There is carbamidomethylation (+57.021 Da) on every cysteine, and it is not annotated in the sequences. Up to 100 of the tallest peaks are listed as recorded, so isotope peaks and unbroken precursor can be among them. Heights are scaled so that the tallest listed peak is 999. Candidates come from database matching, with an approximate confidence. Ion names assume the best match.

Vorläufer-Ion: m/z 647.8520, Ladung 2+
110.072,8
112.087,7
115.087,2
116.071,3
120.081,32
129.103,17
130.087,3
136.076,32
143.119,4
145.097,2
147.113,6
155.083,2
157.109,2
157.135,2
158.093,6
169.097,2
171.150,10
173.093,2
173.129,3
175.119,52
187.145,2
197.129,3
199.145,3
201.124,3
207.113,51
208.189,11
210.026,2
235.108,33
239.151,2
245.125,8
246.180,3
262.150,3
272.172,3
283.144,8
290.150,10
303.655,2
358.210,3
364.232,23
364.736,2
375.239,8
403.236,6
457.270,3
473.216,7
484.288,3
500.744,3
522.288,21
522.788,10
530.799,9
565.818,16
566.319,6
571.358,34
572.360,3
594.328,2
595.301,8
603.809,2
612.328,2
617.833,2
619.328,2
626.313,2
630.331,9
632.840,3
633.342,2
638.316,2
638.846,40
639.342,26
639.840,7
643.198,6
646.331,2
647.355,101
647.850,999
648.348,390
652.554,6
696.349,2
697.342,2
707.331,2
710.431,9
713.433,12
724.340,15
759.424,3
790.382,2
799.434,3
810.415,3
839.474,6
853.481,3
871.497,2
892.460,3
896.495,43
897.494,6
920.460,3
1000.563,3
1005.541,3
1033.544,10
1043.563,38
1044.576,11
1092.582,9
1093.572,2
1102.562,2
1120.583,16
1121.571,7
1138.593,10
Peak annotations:
mz,ion
112.087,Imm-R-NH3
120.081,Imm-F
136.076,Imm-Y
157.109,y1-H2O
158.093,y1-NH3
173.129,int LS-CO
175.119,y1
197.129,int PV
201.124,int LS
207.113,a2
235.108,b2
245.125,y2-NH3
262.150,y2
358.210,y3-NH3
364.232,y6²⁺
364.736,y6²⁺ M+1
375.239,y3
457.270,y8²⁺
522.288,y9-NH3²⁺
522.788,y9-NH3²⁺ M+1
530.799,y9²⁺
571.358,y5
572.360,y5 M+1
603.809,y10-NH3²⁺
612.328,y10²⁺
638.846,parent-H2O²⁺
639.342,parent-H2O²⁺ M+1
639.840,parent-H2O²⁺ M+2
647.850,parent²⁺
648.348,parent²⁺ M+1
696.349,a6
710.431,y6-NH3
724.340,b6
839.474,y7-NH3
896.495,y8-NH3
897.494,y8-NH3 M+1
920.460,b8
1033.544,b9
1043.563,y9-NH3
1092.582,a10
1102.562,b10-H2O
1120.583,b10
Proposed sequence: AYFGERPVLSR
Confidence: near certain
Mods: none | Elemental formula: C59H91N17O16 | Calculated mass: 1293.6830 Da | Mass error: +5.0 ppm | Share of listed intensity explained: 84% | Backbone bonds with an ion: 8 of 10 | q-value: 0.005 | Neutral mass: 1293.689 Da

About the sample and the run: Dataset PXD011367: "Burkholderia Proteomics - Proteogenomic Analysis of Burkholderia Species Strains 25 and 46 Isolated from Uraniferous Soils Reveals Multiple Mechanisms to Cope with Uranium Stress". The sample analysed here came from Burkholderia sp. H5.7(2011). Cell pellets lysed in SDS buffer with freeze-thaw and bead beating; SDS-PAGE lanes cut into four sections, in-gel trypsin digestion; nanoLC C18 60 min gradient, Q Exactive HF data-dependent MS/MS; three technical replicates. Sample details: strain: SRS-46; genome: SAMN08567954; material: cells; treatment: untreated (no uranium); dose: 0 µM uranium; time: 1 day; medium: 4 M medium with 0.04% yeast extract. Protease: trypsin.